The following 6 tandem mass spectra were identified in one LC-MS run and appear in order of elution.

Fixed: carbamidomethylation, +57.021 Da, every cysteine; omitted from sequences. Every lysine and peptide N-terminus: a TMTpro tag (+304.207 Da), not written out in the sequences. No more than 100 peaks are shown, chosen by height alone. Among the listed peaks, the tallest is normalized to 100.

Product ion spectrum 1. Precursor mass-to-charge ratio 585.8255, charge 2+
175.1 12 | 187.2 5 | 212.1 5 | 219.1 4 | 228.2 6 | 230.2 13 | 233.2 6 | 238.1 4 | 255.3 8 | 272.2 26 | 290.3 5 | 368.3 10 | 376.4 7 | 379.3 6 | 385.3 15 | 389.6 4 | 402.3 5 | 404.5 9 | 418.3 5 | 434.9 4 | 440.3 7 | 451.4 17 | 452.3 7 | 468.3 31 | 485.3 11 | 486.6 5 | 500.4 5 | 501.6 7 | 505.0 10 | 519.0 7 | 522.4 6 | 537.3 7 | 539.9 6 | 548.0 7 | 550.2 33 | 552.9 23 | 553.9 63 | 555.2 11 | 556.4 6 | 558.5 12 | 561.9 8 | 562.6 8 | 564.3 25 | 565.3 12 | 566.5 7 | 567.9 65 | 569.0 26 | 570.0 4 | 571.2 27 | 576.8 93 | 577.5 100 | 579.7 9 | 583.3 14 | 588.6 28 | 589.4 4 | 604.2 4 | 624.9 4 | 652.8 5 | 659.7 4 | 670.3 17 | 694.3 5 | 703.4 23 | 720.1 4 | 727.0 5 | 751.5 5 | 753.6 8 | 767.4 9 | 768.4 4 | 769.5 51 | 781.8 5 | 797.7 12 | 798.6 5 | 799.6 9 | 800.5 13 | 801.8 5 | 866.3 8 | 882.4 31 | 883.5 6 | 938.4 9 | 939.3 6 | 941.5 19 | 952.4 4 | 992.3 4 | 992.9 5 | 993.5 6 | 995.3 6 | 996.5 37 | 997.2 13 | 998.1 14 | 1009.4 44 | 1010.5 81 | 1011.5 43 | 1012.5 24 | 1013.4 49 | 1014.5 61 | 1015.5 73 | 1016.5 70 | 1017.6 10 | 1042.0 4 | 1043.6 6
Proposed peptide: YDSVINR
Certainty: 95%
Next best: n/a
Monoisotopic mass: 1169.6365 Da; Explained intensity: 25%; Bonds covered: 6 of 6; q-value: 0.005; From protein: Pre-mRNA cleavage complex 2 protein Pcf11 (PCF11, O94913); Measured neutral mass: 1169.636 Da; Order taken from the database: none
Peak labels: 576.8 [precursor-H2O²⁺] | 769.5 [b4] | 996.5 [b6] | 468.3 [b1] | 882.4 [b5] | 588.6 [y5] | 272.2 [y2-NH3] | 703.4 [y6] | 670.3 [b3] | 385.3 [y3-NH3] | 583.3 [b2] | 175.1 [y1] | 555.2 [a2] | 440.3 [a1] | 883.5 [b5+i] | 751.5 [b4-H2O] | 402.3 [y3] | 589.4 [y5+i]

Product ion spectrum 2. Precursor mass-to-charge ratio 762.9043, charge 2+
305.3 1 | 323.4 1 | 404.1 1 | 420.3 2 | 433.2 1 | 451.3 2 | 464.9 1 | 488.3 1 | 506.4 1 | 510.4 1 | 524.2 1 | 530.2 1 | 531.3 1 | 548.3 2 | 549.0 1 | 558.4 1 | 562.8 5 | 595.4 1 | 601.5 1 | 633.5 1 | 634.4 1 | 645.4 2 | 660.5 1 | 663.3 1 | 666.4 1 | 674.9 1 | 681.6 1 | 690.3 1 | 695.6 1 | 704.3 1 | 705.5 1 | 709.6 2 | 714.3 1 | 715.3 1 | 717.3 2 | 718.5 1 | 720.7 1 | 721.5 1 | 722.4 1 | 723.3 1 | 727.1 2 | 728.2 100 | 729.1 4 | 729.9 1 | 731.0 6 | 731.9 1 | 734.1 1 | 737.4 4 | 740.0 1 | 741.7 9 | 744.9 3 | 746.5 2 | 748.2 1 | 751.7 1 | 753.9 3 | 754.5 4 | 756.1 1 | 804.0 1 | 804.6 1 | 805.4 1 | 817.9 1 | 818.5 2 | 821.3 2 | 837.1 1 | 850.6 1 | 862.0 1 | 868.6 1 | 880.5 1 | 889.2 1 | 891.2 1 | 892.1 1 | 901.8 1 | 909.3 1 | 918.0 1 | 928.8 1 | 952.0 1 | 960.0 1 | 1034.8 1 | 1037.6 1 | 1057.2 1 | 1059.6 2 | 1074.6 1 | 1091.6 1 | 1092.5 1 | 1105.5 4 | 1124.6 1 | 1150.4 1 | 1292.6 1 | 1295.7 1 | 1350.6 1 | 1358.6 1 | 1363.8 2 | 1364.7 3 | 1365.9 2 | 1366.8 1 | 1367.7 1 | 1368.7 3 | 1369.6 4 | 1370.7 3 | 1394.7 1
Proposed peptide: DQCISELISR
Certainty: 90%
Next best: n/a
Monoisotopic mass: 1523.7938 Da; Explained intensity: 4%; Bonds covered: 1 of 9; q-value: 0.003; From protein: RB1-inducible coiled-coil protein 1 (RB1CC1, Q8TDY2); Measured neutral mass: 1523.794 Da; Order taken from the database: Q2-R10
Peak labels: 1105.5 [y9] | 753.9 [precursor-H2O²⁺] | 420.3 [b1]

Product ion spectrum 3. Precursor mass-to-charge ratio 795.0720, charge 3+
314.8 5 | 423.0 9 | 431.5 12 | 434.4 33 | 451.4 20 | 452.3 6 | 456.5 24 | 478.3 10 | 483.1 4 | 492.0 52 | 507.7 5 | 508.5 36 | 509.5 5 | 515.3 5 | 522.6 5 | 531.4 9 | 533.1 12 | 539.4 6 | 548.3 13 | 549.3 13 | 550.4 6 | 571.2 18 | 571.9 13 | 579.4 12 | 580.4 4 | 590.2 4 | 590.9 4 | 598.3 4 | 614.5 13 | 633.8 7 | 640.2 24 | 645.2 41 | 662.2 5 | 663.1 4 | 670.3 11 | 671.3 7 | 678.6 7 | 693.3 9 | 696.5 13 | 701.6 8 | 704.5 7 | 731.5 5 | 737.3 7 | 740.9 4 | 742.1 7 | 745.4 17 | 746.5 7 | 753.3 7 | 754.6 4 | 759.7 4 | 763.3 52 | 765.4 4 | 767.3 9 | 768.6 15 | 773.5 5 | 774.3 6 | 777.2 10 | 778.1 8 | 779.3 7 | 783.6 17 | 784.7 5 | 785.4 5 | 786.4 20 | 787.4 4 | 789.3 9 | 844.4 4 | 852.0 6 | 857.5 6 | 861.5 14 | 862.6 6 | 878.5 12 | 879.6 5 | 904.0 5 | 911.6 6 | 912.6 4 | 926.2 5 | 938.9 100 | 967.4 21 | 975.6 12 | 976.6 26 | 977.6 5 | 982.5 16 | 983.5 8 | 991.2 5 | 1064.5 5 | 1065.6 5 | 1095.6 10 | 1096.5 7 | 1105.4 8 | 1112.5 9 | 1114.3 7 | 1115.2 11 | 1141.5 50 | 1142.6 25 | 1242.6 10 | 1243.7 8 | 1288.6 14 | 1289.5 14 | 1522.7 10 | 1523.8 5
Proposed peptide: EPPPGEAIFPFNIHENDR
Certainty: 99%
Next best: n/a
Monoisotopic mass: 2382.1929 Da; Explained intensity: 36%; Bonds covered: 9 of 17; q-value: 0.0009; From protein: Importin-8 (IPO8, O15397); Measured neutral mass: 2382.194 Da; Order taken from the database: P4-E6, P10-I13, E15-R18
Peak labels: 492.0 [y12³⁺ or b7²⁺] | 1141.5 [y9] | 645.2 [y10²⁺] | 434.4 [b1] | 1142.6 [y9+i] | 456.5 [b6²⁺] | 571.2 [y9²⁺] | 982.5 [b7] | 1289.5 [y10+i] | 1288.6 [y10] | 533.1 [y4] | 975.6 [y17²⁺] | 878.5 [y15²⁺] | 670.3 [y5] | 1242.6 [b9] | 1095.6 [b8] | 531.4 [b2] | 789.3 [precursor-H2O³⁺] | 983.5 [b7+i] | 1243.7 [b9+i] | 701.6 [y11²⁺] | 1096.5 [b8+i] | 857.5 [b13²⁺] | 911.6 [b6] | 515.3 [y4-H2O] | 926.2 [b14²⁺] | 912.6 [b6+i]

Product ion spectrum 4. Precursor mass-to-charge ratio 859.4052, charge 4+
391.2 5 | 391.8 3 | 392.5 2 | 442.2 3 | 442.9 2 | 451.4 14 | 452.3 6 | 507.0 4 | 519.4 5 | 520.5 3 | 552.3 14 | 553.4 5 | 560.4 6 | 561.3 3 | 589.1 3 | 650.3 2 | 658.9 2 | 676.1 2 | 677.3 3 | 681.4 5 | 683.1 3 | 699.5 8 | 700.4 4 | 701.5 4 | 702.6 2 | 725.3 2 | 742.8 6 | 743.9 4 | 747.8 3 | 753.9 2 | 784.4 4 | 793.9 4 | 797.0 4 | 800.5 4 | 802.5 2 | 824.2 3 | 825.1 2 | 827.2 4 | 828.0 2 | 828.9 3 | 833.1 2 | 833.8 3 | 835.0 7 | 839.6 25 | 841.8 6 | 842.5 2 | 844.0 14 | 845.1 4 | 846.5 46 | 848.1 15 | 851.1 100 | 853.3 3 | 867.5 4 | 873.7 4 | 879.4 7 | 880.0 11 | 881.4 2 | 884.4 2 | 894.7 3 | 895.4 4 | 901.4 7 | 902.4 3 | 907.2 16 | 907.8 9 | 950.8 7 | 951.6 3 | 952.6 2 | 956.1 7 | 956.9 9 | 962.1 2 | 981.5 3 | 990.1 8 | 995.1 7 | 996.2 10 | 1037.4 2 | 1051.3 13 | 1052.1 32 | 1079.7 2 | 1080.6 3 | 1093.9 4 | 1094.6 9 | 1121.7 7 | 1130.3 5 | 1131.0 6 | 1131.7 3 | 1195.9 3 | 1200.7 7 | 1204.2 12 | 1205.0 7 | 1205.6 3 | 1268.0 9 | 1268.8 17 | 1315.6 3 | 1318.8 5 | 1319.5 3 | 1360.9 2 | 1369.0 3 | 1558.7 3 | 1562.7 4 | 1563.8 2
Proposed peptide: VECYDYDNDGSHDLIGTFQTTM(ox)TK
Certainty: 99%
Next best: n/a
Monoisotopic mass: 3433.5939 Da; Explained intensity: 15%; Bonds covered: 7 of 23; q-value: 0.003; From protein: Copine-3 (CPNE3, O75131); Measured neutral mass: 3433.592 Da; Order taken from the database: V1-S11, H12-I15, G16-Q19
Peak labels: 907.2 [y13²⁺] | 451.4 [y1] | 552.3 [y2] | 1051.3 [b15²⁺] | 1268.0 [b19²⁺] | 699.5 [y3] | 901.4 [y5] | 452.3 [y1+i] | 553.4 [y2+i] | 800.5 [y4] | 700.4 [y3+i] | 902.4 [y5+i]

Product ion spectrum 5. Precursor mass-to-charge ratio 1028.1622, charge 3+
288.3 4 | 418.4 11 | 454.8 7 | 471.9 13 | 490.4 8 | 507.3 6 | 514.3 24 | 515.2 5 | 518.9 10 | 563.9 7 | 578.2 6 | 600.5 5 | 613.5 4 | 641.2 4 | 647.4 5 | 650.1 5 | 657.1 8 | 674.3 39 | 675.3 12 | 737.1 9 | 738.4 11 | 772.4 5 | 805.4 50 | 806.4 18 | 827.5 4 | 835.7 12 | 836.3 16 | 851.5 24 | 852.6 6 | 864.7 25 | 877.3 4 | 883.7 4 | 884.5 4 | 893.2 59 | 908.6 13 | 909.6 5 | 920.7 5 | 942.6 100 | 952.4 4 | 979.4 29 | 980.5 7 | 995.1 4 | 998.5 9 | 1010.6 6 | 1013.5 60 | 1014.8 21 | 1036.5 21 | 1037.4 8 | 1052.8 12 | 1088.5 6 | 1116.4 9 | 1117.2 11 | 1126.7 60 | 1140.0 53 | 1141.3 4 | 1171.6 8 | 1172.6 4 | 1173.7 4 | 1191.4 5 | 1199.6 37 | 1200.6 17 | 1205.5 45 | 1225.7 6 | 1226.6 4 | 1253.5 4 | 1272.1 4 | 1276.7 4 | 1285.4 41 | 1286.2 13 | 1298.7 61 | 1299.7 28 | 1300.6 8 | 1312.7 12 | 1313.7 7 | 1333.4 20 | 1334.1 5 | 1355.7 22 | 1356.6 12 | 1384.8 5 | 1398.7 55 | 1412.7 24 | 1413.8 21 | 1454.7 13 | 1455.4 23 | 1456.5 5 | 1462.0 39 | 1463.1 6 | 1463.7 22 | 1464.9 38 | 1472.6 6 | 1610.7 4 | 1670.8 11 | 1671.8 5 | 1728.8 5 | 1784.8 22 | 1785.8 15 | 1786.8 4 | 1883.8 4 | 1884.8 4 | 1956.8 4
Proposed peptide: ICCIGAGYVGGPTCSVIAHMCPEIR
Certainty: 99%
Next best: n/a
Monoisotopic mass: 3081.4651 Da; Explained intensity: 74%; Bonds covered: 20 of 24; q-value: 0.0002; From protein: UDP-glucose 6-dehydrogenase (UGDH, O60701); Measured neutral mass: 3081.465 Da; Order taken from the database: P12-T13, P22-E23, I24-R25
Peak labels: 942.6 [y17²⁺] | 1298.7 [b9] | 1126.7 [y9] | 1013.5 [y8] | 893.2 [y16²⁺] | 1140.0 [b19²⁺] | 805.4 [y6] | 1205.5 [b20²⁺] | 1285.4 [b21²⁺] | 674.3 [y5] | 1199.6 [b8] | 979.4 [b6 or b16²⁺] | 1299.7 [b9+i] | 864.7 [y15²⁺] | 514.3 [y4] | 1412.7 [b11] | 851.5 [b4] | 1784.8 [y16] | 1355.7 [b10] | 1413.8 [b11+i] | 1036.5 [b7] | 1333.4 [y24²⁺ or b22²⁺] | 806.4 [y6+i] | 1200.6 [b8+i] | 1785.8 [y16+i] | 1454.7 [b24²⁺ or y12-H2O] | 908.6 [b5] | 471.9 [y7²⁺] | 1052.8 [y19²⁺] | 1312.7 [y11] | 835.7 [y14²⁺ or y23³⁺] | 1356.6 [b10+i] | 675.3 [y5+i] | 418.4 [b1] | 738.4 [b3] | 1670.8 [y14] | 518.9 [b7²⁺] | 1116.4 [y21²⁺] | 737.1 [y12²⁺] | 490.4 [b6²⁺] | 1037.4 [b7+i] | 1171.6 [a8] | 1313.7 [y11+i] | 563.9 [y9²⁺] | 852.6 [b4+i] | 507.3 [y8²⁺] | 1225.7 [y10] | 1472.6 [y12] | 515.2 [y4+i] | 1671.8 [y14+i] | 909.6 [b5+i] | 1226.6 [y10+i] | 1956.8 [b16] | 1610.7 [b13] | 1884.8 [y17+i] | 288.3 [y2] | 613.5 [y10²⁺] | 1883.8 [y17]

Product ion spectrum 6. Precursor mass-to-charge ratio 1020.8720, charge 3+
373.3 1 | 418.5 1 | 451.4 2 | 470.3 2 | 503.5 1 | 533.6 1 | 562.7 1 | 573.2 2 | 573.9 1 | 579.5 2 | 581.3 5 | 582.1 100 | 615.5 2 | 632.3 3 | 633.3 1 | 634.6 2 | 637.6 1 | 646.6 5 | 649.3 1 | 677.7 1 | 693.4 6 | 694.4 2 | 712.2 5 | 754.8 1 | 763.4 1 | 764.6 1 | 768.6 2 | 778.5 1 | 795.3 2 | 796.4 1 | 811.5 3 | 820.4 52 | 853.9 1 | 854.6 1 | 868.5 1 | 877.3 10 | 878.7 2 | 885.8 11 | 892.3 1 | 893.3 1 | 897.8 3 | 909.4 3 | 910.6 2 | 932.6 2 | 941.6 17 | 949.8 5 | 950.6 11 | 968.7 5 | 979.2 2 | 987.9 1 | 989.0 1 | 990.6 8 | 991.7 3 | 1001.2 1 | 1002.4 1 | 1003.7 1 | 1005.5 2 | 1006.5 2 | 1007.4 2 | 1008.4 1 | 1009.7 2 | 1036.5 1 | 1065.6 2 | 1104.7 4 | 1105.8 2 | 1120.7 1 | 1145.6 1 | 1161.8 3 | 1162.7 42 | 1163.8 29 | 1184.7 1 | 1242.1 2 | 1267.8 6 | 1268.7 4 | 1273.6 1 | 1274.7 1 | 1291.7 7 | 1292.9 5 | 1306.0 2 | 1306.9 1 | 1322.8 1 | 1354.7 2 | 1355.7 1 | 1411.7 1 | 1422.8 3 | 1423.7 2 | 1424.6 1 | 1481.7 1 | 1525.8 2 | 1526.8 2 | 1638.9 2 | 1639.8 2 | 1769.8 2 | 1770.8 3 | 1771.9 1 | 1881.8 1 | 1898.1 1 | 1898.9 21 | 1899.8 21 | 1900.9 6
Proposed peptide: LGSSDILNYSGNLMEPPFQNQK
Certainty: 99%
Next best: n/a
Monoisotopic mass: 3059.5883 Da; Explained intensity: 73%; Bonds covered: 10 of 21; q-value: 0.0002; From protein: Thioredoxin domain-containing protein 9 (TXNDC9, O14530); Measured neutral mass: 3059.594 Da; Order taken from the database: L1-L7, G11-L13, F18-Q19, N20-Q21
Peak labels: 582.1 [y7²⁺] | 820.4 [b13²⁺] | 1162.7 [y7] | 1163.8 [y7+i] | 1899.8 [b15+i] | 1898.9 [b15] | 885.8 [b14²⁺] | 877.3 [b6 or b14-NH3²⁺] | 990.6 [b7] | 1291.7 [y8] | 1267.8 [b9] | 693.4 [y3] | 646.6 [y8²⁺] | 968.7 [y5] | 712.2 [y9²⁺] | 1292.9 [y8+i] | 1104.7 [b8] | 1268.7 [b9+i] | 897.8 [y13²⁺] | 991.7 [b7+i] | 1422.8 [y9] | 451.4 [y1] | 1105.8 [b8+i] | 1354.7 [b10] | 694.4 [y3+i] | 979.2 [y14²⁺] | 1638.9 [b13] | 1423.7 [y9+i] | 1639.8 [b13+i] | 1355.7 [b10+i]

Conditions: The analysed material came from Homo sapiens. Urea lysis, reduction/alkylation, LysC/trypsin digestion, TMTpro 16-plex labelling, high-pH RP fractionation (24 proteome fractions; Fe-NTA then TiO2 phosphoenrichment), nanoLC C18 120 min on Orbitrap Fusion Lumos, SPS-MS3 for proteome, HCD MS2 for phosphoproteome. Conditions of this sample: material: cultured cells; health: pancreatic ductal adenocarcinoma (KRAS mutant); extract: total peptides (global proteome); multiplexed conditions: SCH772984 1 uM vs vehicle (DMSO), 1 h and 24 h; fraction: 16. Proteins were proteolysed with trypsin. Mass spectrometer: Orbitrap Fusion Lumos. Fragmentation method: CID. The fragment scans are low resolution (about ±0.5 m/z).